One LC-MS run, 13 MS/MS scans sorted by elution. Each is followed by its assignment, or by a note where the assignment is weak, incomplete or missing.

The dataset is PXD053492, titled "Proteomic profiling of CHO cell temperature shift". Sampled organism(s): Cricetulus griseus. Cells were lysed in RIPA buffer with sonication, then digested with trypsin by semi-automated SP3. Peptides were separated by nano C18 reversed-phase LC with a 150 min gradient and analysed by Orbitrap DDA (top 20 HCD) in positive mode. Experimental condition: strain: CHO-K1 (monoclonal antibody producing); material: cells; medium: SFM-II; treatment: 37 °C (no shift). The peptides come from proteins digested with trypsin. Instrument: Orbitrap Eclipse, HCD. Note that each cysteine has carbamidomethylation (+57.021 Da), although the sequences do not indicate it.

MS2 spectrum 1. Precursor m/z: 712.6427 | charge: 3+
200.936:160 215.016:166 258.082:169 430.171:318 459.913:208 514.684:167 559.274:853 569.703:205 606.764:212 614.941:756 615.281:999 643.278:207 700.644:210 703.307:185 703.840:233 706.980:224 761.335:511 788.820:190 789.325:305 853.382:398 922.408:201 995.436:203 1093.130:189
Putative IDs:
#1 YEHANDDNSSLKSDPEGEK picked at isotope +1, toss-up, 60%
Fragment matches:
mz,ion
430.171,b3
559.274,y5
614.941,y17+++
761.335,y7
853.382,y16++

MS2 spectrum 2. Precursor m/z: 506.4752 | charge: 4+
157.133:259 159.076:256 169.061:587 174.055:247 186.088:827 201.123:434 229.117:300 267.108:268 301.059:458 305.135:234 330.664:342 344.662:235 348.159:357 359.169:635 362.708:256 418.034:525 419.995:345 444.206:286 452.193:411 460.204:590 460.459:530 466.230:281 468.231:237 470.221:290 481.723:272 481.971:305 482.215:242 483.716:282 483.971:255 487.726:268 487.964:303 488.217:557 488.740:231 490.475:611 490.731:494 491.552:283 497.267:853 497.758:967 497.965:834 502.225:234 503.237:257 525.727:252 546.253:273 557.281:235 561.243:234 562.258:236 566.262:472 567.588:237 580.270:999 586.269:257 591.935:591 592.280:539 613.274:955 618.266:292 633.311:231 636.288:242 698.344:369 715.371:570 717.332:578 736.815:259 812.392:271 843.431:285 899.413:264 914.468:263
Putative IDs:
#1 GQHEVHGM[+15.9949]ASANAHNTW[+31.9898]K, very likely, 85%
Elemental formula: C83H123N29O29S
Monoisotopic mass: 2021.8762 Da
Intensity explained: 44%
Bonds covered: 13 of 17
Fragment matches:
mz,ion
169.061,b2-NH3
186.088,b2
305.135,b3-H2O
344.662,b6++
348.159,y2-NH3
359.169,y5++
452.193,b4
460.204,y16++++
460.459,y16++++ isotope
466.230,y3
482.215,b9++
490.475,prec-CH4SO++++
491.552,y13+++
502.225,prec-NH3++++
503.237,internal HEVH
525.727,b10++
561.243,b11++
562.258,y4-H2O
566.262,y10++
567.588,y15+++
580.270,y4
613.274,y16+++
618.266,b12++
717.332,y5
736.815,y13++
899.413,b9-CH4SO

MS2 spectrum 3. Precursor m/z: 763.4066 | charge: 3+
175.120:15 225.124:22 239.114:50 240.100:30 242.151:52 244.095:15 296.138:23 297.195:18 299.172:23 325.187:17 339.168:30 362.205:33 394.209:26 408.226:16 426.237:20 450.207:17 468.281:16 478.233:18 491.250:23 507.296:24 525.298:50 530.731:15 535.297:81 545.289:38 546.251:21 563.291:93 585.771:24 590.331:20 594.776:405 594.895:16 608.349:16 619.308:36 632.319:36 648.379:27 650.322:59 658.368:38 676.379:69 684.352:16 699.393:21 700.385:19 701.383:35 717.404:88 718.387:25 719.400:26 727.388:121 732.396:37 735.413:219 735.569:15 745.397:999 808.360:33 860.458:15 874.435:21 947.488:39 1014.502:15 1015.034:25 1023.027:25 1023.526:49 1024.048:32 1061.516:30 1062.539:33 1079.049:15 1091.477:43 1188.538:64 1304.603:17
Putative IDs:
#1 LQGIIKDTLNENSQLQESQK picked at isotope +2, very likely, 90%
Elemental formula: C96H164N28O36
Monoisotopic mass: 2285.1863 Da
Intensity explained: 12%
Bonds covered: 10 of 19
Fragment matches:
mz,ion
225.124,b2-NH3
242.151,b2
299.172,b3
362.205,y3
491.250,y4
619.308,y5
732.396,y6
860.458,y7
947.488,y8
1014.502,y18-NH3++
1023.027,y18++
1023.526,y18++ isotope
1061.516,y9
1304.603,y11

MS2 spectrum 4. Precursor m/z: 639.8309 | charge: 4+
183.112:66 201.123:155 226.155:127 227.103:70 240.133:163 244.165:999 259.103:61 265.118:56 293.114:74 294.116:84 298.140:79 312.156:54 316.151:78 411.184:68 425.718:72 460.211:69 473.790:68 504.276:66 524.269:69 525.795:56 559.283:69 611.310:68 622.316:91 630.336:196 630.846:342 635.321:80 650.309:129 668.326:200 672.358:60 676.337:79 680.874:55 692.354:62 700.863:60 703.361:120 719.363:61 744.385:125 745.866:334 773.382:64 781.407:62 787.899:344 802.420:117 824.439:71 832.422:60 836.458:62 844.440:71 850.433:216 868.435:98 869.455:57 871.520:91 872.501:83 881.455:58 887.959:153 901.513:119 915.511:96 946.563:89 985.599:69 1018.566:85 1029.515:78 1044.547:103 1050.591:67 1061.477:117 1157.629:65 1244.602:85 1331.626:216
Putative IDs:
#1 EKPSPELSLSSQDLELVSKEDPK picked at isotope +1, near certain, 99%
Elemental formula: C110H183N27O42
Monoisotopic mass: 2554.3014 Da
Intensity explained: 52%
Bonds covered: 12 of 22
Protein: DNA fragmentation factor subunit alpha (Dffa, A0A8C2MJP3)
Residues: 247-269
Fragment matches:
mz,ion
183.112,internal LS-H2O
201.123,internal LS
226.155,y2-H2O
227.103,internal PE
240.133,b2-H2O
244.165,y2
411.184,internal PSPE
425.718,b8-H2O++
524.269,internal PSPEL
635.321,prec-NH3++++
650.309,b6-H2O
668.326,b6
692.354,y12-NH3++
700.863,y12++
703.361,y6
744.385,y13++
781.407,b7
787.899,y14++
802.420,y7
844.440,y15++
850.433,b8-H2O
868.435,b8
887.959,y16++
915.511,y8
1044.547,y9
1157.629,y10

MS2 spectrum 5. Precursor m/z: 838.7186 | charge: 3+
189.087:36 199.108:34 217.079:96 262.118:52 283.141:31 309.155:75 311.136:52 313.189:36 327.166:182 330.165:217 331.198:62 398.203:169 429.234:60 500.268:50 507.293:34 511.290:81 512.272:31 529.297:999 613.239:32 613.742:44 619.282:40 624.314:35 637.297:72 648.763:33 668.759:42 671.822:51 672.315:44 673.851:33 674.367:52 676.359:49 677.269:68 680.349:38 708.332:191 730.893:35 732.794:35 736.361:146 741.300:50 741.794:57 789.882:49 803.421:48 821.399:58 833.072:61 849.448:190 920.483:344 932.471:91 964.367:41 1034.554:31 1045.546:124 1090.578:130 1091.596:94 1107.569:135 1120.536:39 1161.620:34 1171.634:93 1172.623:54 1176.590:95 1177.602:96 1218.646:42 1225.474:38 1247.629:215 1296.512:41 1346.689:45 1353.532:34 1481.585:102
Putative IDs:
#1 FNSDSHSSTFDAGAGIALNDNFVK, very likely, 90%
Elemental formula: C109H160N30O39
Monoisotopic mass: 2513.1459 Da
Intensity explained: 26%
Bonds covered: 10 of 23
Peptide ends: one end was not made by the enzyme
Fragment matches:
mz,ion
262.118,b2
313.189,internal AGIA
507.293,y4
613.239,b11++
613.742,b11++ isotope
648.763,b12++
668.759,b13-NH3++
677.269,b13++
732.794,b15-NH3++
736.361,y6
741.300,b15++
849.448,y7
920.483,y8
1090.578,y10
1161.620,y11
1218.646,y12
1225.474,b11
1296.512,b12
1353.532,b13
1481.585,b15

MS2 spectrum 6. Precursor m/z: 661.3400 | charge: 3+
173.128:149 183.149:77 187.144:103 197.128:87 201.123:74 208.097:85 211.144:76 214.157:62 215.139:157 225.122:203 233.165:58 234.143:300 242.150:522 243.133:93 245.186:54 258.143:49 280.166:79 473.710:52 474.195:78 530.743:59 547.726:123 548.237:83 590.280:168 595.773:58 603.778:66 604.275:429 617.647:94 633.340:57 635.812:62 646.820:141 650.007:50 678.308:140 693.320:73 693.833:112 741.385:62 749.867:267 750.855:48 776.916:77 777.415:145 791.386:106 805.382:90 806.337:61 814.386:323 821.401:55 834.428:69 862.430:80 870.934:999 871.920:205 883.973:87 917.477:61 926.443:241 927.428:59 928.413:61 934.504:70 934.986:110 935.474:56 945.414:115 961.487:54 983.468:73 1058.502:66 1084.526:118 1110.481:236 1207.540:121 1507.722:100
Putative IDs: none found

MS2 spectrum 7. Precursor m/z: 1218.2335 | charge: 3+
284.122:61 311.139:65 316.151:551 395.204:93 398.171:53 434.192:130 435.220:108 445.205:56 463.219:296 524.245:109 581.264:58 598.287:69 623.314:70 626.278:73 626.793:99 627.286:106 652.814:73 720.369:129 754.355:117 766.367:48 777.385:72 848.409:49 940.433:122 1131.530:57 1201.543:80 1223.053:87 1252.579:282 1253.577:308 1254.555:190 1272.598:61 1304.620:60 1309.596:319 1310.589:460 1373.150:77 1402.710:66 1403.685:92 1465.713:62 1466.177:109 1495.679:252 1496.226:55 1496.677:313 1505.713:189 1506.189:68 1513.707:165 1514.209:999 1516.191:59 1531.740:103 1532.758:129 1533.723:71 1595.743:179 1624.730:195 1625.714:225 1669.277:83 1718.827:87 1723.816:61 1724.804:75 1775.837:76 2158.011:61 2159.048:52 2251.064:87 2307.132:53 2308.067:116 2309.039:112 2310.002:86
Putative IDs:
#1 SEVFYPGETVVHGPGEATAVEWGPN[+0.9840]TWMVEYGR, toss-up, 50%
Fragment matches:
mz,ion
311.139,internal FY
316.151,b3
395.204,y3
445.205,b4-H2O
463.219,b4
524.245,y4
598.287,a5
623.314,y5
626.278,b5
627.286,y10++
754.355,y6
940.433,y7
1223.053,y22++
1253.577,y10
1272.598,y23++
1310.589,y11
1496.677,y12
1505.713,y28-NH3++
1514.209,y28++
1595.743,y29++
1625.714,y13
1669.277,y30++
1718.827,y31++
1724.804,y14
2308.067,y21

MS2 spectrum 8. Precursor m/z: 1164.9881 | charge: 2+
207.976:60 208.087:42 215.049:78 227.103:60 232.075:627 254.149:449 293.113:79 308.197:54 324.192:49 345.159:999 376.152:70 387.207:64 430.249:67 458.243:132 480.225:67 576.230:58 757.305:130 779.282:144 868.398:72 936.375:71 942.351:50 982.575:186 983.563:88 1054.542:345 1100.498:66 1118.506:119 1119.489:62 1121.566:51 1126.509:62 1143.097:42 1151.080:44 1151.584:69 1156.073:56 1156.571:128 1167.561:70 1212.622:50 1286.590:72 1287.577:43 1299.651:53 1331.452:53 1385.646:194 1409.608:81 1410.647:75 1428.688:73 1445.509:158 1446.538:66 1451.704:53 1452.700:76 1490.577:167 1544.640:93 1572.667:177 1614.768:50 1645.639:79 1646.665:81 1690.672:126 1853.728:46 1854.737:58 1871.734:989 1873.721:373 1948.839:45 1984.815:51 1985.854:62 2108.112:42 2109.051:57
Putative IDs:
#1 ACLLPETVNMEEYPYDAEY plus a sodium ion in place of a proton (+21.982 Da), site not determined, toss-up, 40%
Fragment matches:
mz,ion
227.103,internal PE
232.075,b2
293.113,y2-H2O
345.159,b3
387.207,internal CLL
430.249,a4
458.243,b4
779.282,y6
942.351,y7
1331.452,y10
1445.509,y11
1645.639,y13
1853.728,y15-H2O
1854.737,y15-H2O isotope
1871.734,y15
1984.815,y16

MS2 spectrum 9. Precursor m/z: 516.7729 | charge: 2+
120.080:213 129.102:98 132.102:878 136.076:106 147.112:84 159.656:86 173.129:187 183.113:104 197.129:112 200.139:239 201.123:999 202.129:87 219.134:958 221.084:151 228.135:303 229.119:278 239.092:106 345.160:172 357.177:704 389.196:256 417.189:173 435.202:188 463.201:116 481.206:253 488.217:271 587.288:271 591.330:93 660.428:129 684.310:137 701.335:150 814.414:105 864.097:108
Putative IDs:
#1 DLQMVNISL, near certain, 99%
Elemental formula: C44H77N11O15S
Monoisotopic mass: 1031.5321 Da
Intensity explained: 67%
Bonds covered: 7 of 8
Peptide ends: one end was not made by the enzyme
Fragment matches:
mz,ion
132.102,y1
200.139,internal NI-CO
201.123,a2
219.134,y2
228.135,internal NI
229.119,b2
345.160,internal MVN
357.177,b3
488.217,b4
587.288,b5
684.310,b6-NH3
701.335,b6
814.414,b7

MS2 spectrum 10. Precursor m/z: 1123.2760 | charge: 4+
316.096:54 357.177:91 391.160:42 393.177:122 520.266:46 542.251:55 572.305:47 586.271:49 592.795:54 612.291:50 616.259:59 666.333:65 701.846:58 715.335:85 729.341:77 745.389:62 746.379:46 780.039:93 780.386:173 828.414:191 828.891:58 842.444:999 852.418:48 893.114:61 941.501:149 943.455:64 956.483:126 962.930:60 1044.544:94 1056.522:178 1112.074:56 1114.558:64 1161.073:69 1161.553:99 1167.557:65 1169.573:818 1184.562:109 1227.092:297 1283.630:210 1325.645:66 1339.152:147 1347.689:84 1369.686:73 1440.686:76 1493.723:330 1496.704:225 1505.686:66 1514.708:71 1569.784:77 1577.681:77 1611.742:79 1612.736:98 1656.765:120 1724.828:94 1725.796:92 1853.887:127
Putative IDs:
#1 IEDKNEVLDQFMDSMQLDPETVDNLEAYNHIPPQLMEK picked at isotope +1, likely, 80%
#2 IEDKNEVLDQFMDSMQ[+0.9840]LDPETVDNLEAYNHIPPQLMEK, long shot, 10%
Either deamidation, or the instrument picked a heavier isotope.
Fragment matches for the first candidate:
mz,ion
357.177,internal LDQ
391.160,internal DQF
592.795,b10++
666.333,b11++
729.341,b6
745.389,y6
780.039,y20+++
828.414,b7
842.444,y7
941.501,b8
956.483,y16++
1056.522,b9
1161.073,y20-NH3++
1167.557,b10-NH3
1169.573,y20++
1184.562,b10
1227.092,y21++
1283.630,y22++
1339.152,y23-NH3++
1369.686,y11
1505.686,y26-NH3++
1569.784,y13

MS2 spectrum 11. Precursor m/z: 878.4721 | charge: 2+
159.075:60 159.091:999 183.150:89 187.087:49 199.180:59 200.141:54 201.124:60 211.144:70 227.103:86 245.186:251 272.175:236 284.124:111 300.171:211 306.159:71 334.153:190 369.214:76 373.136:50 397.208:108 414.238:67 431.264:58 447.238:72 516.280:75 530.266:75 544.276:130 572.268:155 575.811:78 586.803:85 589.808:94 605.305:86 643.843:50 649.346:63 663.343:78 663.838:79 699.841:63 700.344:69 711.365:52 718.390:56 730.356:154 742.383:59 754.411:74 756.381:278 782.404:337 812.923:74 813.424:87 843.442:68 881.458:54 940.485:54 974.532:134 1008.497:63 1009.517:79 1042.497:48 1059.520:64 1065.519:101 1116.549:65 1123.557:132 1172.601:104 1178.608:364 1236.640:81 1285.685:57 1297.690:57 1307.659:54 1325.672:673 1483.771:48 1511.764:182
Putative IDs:
#1 AKGGEEPLPEGLFWLL, near certain, 99%
Elemental formula: C84H126N18O23
Monoisotopic mass: 1754.9243 Da
Intensity explained: 72%
Bonds covered: 9 of 15
Protein: Citrate synthase (Cs, A0A9J7F5P3)
Residues: 108-123
Peptide ends: one end was not made by the enzyme
Fragment matches:
mz,ion
159.091,immonium W
183.150,internal PL-CO
200.141,b2
211.144,internal PL
227.103,internal EP
245.186,y2
272.175,internal WL-CO
284.124,internal PEG
300.171,internal WL
306.159,internal FW-CO
334.153,internal FW
373.136,internal GGEE
397.208,internal LPEG
431.264,y3
447.238,internal LFW
544.276,a6
572.268,b6
589.808,b12++
663.343,b13++
730.356,internal PEGLFW
754.411,a8
756.381,b14++
782.404,b8
812.923,b15++
813.424,b15++ isotope
974.532,y8
1008.497,b10
1065.519,b11
1178.608,b12
1307.659,b13-H2O
1325.672,b13
1511.764,b14

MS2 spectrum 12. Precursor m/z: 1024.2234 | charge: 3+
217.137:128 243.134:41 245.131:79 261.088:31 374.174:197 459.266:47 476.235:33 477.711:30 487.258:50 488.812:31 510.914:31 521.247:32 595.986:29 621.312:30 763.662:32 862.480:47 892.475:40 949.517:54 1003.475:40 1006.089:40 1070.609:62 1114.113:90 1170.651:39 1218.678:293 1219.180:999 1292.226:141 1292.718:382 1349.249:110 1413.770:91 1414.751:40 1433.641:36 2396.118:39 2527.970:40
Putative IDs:
#1 LMEIFPLSELIEFLEAN[+0.9840]EVPRPITLR, likely, 65%
Fragment matches:
mz,ion
217.137,a2
243.134,internal EI
245.131,b2
261.088,internal ME
374.174,b3
459.266,a4
487.258,b4
521.247,internal MEIF
949.517,y16++
1114.113,y19++
1170.651,y20++
1219.180,y21++
1292.718,y22++
1349.249,y23++
1413.770,y24++

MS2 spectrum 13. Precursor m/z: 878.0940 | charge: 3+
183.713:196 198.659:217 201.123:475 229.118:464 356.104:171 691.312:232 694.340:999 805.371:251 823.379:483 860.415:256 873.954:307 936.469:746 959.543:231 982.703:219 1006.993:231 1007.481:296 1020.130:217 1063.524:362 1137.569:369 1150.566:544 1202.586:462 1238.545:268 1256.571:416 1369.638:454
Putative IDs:
#1 EVMFLNELEEILDVIEPSEFSK with a sodium ion in place of a proton (+21.982 Da); the site is not settled, toss-up, 40%
Fragment matches:
mz,ion
201.123,a2
229.118,b2
694.340,y6
805.371,y7-H2O
823.379,y7
936.469,y8
1006.993,y17++
1063.524,y18++
1150.566,y10
1202.586,y20++
1238.545,b10-H2O
1256.571,b10
1369.638,b11